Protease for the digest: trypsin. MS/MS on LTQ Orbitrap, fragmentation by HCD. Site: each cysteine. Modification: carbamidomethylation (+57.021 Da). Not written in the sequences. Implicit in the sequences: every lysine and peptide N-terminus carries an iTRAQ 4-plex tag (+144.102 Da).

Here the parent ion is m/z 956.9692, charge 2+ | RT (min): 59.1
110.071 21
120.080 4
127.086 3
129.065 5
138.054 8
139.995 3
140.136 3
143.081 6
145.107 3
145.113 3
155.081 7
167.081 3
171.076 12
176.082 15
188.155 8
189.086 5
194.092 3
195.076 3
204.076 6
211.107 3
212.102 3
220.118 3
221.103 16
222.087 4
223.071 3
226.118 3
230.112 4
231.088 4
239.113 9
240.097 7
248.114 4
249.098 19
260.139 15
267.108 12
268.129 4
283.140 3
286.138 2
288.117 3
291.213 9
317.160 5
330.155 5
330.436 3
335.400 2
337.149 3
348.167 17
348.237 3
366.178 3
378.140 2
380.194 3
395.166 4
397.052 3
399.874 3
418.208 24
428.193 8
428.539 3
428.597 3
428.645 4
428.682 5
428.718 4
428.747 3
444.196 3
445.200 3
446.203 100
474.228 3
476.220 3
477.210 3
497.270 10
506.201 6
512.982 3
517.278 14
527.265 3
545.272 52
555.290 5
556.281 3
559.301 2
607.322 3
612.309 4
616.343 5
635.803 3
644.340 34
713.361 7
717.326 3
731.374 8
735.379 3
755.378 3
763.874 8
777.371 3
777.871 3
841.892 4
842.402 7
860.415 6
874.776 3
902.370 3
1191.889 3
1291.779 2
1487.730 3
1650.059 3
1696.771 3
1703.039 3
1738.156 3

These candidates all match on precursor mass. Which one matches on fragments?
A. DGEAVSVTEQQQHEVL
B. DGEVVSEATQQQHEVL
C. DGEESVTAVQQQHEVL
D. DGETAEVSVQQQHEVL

The peptide is DGEVVSEATQQQHEVL (B).

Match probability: 99%
Ion assignments:
| m/z | ion |
|---|---|
| 110.071 | imm H |
| 212.102 | int. TQ-H2O |
| 230.112 | int. TQ |
| 239.113 | int. HE-CO |
| 249.098 | int. HE-H2O |
| 260.139 | b1 |
| 267.108 | int. HE |
| 268.129 | int. GEV-H2O |
| 286.138 | int. GEV |
| 317.160 | b2 |
| 348.167 | int. HEV-H2O |
| 366.178 | int. HEV |
| 395.166 | int. QHE |
| 418.208 | a3 |
| 428.193 | b3-H2O |
| 446.203 | b3 |
| 497.270 | y4 |
| 517.278 | a4 |
| 527.265 | y9++ |
| 545.272 | b4 |
| 607.322 | y5-H2O |
| 616.343 | a5 |
| 644.340 | b5 |
| 713.361 | b6-H2O |
| 731.374 | b6 |
| 735.379 | y6-H2O |
| 777.371 | b13++ |
| 777.871 | b13++ 13C |
| 841.892 | b14++ |
| 842.402 | b7-H2O |
| 860.415 | b7 |